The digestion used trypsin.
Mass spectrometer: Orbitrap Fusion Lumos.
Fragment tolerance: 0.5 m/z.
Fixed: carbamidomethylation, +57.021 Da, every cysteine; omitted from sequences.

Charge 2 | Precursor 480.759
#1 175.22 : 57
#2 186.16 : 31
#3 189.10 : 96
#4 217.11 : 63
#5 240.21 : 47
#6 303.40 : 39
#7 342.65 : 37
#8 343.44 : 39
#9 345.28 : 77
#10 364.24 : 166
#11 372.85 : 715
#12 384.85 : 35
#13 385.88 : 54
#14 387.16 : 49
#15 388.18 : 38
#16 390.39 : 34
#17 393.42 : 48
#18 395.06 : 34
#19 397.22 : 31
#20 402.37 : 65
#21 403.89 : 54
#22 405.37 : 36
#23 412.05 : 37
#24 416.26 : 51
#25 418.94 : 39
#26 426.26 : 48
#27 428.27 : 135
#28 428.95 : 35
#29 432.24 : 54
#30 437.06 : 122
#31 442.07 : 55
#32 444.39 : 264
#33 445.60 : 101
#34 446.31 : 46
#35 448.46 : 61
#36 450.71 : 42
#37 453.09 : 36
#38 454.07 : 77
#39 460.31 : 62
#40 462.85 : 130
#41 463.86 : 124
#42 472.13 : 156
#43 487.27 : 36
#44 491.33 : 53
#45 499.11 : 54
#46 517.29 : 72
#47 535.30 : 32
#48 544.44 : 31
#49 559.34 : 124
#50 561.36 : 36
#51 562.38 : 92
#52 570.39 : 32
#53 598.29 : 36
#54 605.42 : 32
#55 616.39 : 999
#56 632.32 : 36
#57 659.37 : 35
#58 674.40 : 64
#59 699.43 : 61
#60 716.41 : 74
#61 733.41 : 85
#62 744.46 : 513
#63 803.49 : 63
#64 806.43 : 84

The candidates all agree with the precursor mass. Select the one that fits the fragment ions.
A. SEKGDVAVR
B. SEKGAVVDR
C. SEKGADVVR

A = SEKGDVAVR. Matched ions (b and y): 12 for A, 10 for B and 10 for C.

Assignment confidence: near certain
Marked peaks:
| m/z | ion |
|---|---|
| 175.22 | y1 |
| 444.39 | y4 |
| 559.34 | y5 |
| 616.39 | y6 |
| 744.46 | y7 |
| 372.85 | y7²⁺ |
| 217.11 | b2 |
| 402.37 | b4 |
| 517.29 | b5 |
| 428.27 | y8-H2O²⁺ |
| 189.10 | a2 |
| 472.13 | parent-H2O²⁺ |